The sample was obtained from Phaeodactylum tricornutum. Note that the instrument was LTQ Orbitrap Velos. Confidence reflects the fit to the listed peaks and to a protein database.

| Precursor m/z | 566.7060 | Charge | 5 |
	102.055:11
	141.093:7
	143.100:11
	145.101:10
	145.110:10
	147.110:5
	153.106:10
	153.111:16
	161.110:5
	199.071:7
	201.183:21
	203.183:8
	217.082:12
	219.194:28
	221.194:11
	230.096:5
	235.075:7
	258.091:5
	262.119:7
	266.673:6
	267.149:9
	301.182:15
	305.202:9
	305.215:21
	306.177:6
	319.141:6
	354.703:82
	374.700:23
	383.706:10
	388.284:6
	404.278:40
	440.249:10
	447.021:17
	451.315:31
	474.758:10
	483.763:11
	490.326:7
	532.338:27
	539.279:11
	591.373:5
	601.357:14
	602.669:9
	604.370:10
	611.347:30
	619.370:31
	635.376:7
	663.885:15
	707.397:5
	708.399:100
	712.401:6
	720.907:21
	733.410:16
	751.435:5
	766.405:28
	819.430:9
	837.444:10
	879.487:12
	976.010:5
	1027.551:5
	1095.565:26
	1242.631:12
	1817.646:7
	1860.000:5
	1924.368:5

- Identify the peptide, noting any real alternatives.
  [iTRAQ8plex]-VQSM[Oxidation]LSEFFNGK[iTRAQ8plex]EPC[Carbamidomethyl]K[iTRAQ8plex]
Reliability: almost certain

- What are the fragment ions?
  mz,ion
451.315,y1
611.347,y2
306.177,y2(2+)
708.399,y3
354.703,y3(2+)
837.444,y4
635.376,y5(2+)
663.885,y6(2+)
720.907,y7(2+)
976.010,y11(2+)
404.278,b1
532.338,b2
619.370,b3
766.405,b4
879.487,b5
1095.565,b7
1242.631,b8
819.430,y4-H2O
601.357,b3-H2O
591.373,a3
199.071,internal SE-H2O
217.082,internal SE
230.096,internal PC[Carbamidomethyl]-CO
235.075,internal SM[Oxidation]
258.091,internal PC[Carbamidomethyl]
262.119,internal FN
319.141,internal FNG
490.326,internal GK[iTRAQ8plex]
604.370,internal NGK[iTRAQ8plex]
733.410,internal NGK[iTRAQ8plex]E
751.435,internal FNGK[iTRAQ8plex]
102.055,Imm-E
305.215,whole tag

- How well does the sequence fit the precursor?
  Calculated m/z 566.7067 implies an error of -1.2 ppm.

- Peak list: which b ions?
  b1, b2, b3, b4, b5, b7 and b8.

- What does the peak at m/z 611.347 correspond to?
  The signal at m/z 611.347 is annotated y2: the last 2 residues (CK), charge 1+.

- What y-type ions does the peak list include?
  y1, y2, y3, y4, y5, y6, y7 and y11.